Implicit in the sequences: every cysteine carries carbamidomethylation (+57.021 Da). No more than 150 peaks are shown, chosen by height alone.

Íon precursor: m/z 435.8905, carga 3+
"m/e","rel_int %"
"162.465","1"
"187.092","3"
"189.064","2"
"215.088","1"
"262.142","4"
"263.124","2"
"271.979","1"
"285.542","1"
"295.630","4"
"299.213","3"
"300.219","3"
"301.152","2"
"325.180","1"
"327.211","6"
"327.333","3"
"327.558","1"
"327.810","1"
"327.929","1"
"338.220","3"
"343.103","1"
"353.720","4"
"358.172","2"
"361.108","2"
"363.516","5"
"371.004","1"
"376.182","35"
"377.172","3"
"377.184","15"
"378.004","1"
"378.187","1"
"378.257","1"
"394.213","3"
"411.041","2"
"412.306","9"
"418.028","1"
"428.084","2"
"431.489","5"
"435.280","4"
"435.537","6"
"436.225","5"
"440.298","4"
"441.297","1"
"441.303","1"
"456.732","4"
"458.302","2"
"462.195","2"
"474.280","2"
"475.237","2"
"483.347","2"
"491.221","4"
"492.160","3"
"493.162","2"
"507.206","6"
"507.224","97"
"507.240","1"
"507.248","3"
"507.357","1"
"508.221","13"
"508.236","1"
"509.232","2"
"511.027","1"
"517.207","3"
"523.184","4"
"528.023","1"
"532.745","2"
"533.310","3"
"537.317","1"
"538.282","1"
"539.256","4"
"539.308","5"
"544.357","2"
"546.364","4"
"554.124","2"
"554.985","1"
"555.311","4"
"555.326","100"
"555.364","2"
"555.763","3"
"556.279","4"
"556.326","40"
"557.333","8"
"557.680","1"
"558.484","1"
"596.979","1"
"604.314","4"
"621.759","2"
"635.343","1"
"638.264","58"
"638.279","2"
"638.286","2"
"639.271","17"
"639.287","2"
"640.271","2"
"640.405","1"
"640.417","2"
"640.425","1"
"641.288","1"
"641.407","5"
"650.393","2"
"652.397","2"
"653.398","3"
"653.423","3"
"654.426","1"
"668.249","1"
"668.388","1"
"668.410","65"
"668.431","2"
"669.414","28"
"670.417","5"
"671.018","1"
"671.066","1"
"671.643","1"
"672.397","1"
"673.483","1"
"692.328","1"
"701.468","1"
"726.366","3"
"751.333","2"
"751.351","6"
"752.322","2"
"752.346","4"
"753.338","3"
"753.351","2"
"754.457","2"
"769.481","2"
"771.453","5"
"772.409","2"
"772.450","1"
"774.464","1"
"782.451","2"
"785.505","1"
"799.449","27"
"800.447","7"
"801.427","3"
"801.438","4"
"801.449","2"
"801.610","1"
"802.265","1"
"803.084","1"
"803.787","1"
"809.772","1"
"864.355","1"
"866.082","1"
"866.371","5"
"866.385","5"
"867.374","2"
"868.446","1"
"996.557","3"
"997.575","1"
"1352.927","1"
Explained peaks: 262.142 -> y2, 376.182 -> y4, 507.224 -> y5, 638.264 -> y6, 751.351 -> y7, 866.371 -> y8, 327.211 -> b3, 440.298 -> b4, 555.326 -> b5, 668.410 -> b6, 799.449 -> b7, 301.152 -> y3-18, 358.172 -> y4-18, 537.317 -> b5-18, 650.393 -> b6-18, 412.306 -> a4, 640.417 -> a6, 771.453 -> a7, 377.184 -> y4 13C, 378.187 -> y4 13C2, 441.297 -> b4 13C, 441.303 -> b4 13C, 639.271 -> y6 13C, 640.271 -> y6 13C2, 669.414 -> b6 13C, 670.417 -> b6 13C2, 772.450 -> a7 13C, 800.447 -> b7 13C, 801.449 -> b7 13C2, 867.374 -> y8 13C
Putative peptide: RAVLDLMMGGDK, probability 99%
Calculated mass: 1304.6581 Da | Error: -6.4 ppm | Share of listed intensity explained: 63% | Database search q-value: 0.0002 | Precursor neutral mass: 1304.650 Da

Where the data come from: Sample organism: Candidatus Lokiarchaeum ossiferum. Sample details: material: formaldehyde-crosslinked cell lysate; treatment: IgG beads (control); extract: immunoprecipitation, on-bead digest. Protease used: trypsin. Acquisition instrument: timsTOF HT.